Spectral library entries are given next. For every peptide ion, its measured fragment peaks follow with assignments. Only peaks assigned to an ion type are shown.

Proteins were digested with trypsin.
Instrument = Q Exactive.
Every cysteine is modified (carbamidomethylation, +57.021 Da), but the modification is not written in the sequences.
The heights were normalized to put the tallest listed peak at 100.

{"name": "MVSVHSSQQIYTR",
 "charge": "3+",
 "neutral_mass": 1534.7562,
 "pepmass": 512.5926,
 "mz": [101.071, 104.053, 110.071, 136.076, 159.113, 175.119, 187.108, 203.121, 225.098, 231.117, 276.167, 306.156, 324.166, 411.197, 423.237, 431.186, 439.230, 551.277, 551.772, 552.318, 560.281, 609.817, 644.327, 653.327, 663.344, 680.372, 856.391, 878.437, 895.463, 964.477, 965.470, 982.494, 1102.537, 1119.553],
 "intensity": [4, 54, 86, 20, 11, 26, 4, 100, 15, 14, 5, 17, 20, 4, 3, 3, 42, 23, 18, 21, 44, 3, 3, 11, 3, 14, 3, 4, 30, 3, 12, 74, 3, 12],
 "ann": ["Imm-Q", "Imm-M", "Imm-H", "Imm-Y", "internal-VS-CO", "y1", "internal-VS", "a2", "internal-HS", "b2", "y2", "internal-SVH-H2O", "internal-SVH", "internal-SVHS", "internal-VSVH", "internal-SSQQ", "y3", "y9-H2O 2+", "y9-NH3 2+", "y4", "y9 2+", "y10 2+", "y11-H2O 2+", "y11 2+", "y5-NH3", "y5", "b8", "y7-NH3", "y7", "y8-H2O", "y8-NH3", "y8", "y9-NH3", "y9"]}
Confidence in the match: 0.99